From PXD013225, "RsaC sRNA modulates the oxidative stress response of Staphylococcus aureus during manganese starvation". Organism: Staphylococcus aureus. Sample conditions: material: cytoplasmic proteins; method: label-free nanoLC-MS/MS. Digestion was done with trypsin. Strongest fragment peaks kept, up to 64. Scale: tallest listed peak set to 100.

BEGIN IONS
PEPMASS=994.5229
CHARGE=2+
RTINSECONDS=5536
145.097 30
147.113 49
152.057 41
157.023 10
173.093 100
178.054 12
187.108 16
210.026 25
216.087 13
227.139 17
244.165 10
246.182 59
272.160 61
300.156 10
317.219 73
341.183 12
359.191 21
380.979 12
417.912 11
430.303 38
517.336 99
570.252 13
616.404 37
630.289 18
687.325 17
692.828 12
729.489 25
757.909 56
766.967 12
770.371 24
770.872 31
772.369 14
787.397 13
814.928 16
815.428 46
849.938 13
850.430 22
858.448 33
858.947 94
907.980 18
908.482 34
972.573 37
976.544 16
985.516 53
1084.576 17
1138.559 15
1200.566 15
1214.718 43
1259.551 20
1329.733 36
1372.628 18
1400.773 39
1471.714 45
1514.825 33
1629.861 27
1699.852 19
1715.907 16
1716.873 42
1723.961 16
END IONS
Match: TAVSN(+0.98)NADNKNELVSLAVK
Confidence: 75%
Lower-ranked matches: TAVSNN(+0.98)ADNKNELVSLAVK (25%)
Annotation under the best match: 145.10 = a2; 147.11 = y1; 173.09 = b2; 187.11 = int(VS); 244.17 = a3; 246.18 = y2; 272.16 = b3; 317.22 = y3; 341.18 = b4-H2O; 359.19 = b4; 430.30 = y4; 517.34 = y5; 570.25 = b6-H2O; 616.40 = y6; 630.29 = b12^2; 729.49 = y7; 757.91 = y14^2; 770.87 = b15-H2O^2; 815.43 = y15^2; 849.94 = y16-H2O^2; 850.43 = y16-NH3^2; 858.95 = y16^2; 908.48 = y17^2; 972.57 = y9; 985.52 = prec-H2O^2; 1214.72 = y11; 1259.55 = b12; 1329.73 = y12; 1372.63 = b13; 1400.77 = y13; 1471.71 = b14; 1514.83 = y14; 1629.86 = y15; 1699.85 = y16-NH3; 1716.87 = y16